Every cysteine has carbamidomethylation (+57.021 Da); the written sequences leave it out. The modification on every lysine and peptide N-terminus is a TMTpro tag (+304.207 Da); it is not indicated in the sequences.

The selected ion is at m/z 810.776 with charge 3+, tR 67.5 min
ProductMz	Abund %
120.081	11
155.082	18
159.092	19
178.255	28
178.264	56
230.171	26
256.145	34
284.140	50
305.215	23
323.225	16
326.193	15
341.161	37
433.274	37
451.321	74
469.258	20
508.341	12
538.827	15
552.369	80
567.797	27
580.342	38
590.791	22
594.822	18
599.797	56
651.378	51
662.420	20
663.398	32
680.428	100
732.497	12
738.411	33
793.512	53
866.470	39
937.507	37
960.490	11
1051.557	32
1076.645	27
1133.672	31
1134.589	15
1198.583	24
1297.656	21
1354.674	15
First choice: QFASQANM[Oxidation]VGPWIQTK
Confidence: 0.99
Alternative assignments: n/a
Monoisotopic mass: 2429.3022 Da
Cleavages seen: 14 of 15
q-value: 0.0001
Protein match: Alpha-actinin-4 (Actn4, P57780)
Residues: 654-669
Assignments: imm(F) (120.08) | internal GP (155.08) | imm(W) (159.09) | internal PW-CO (256.15) | internal PW (284.14) | whole tag (305.22) | internal GPW (341.16) | b1+ (433.27) | y1+ (451.32) | y6++ (538.83) | y2+ (552.37) | b2+ (580.34) | b3+ (651.38) | y3-H2O+ (662.42) | y3-NH3+ (663.40) | y3+ (680.43) | b4+ (738.41) | y4+ (793.51) | b5+ (866.47) | b6+ (937.51) | b7+ (1051.56) | y6+ (1076.65) | y7+ (1133.67) | b8-CH4SO+ (1134.59) | b8+ (1198.58) | b9+ (1297.66) | b10+ (1354.67)

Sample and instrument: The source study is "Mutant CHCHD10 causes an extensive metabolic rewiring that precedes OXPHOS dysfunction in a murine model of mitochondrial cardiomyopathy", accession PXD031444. Organism: Mus musculus. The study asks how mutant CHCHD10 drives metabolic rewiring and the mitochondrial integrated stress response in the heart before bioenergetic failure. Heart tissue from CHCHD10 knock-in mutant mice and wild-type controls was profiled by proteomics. Conditions of this sample: material: heart. Digestion protease: trypsin. The instrument in this experiment was Orbitrap Fusion Lumos; ions were fragmented by HCD.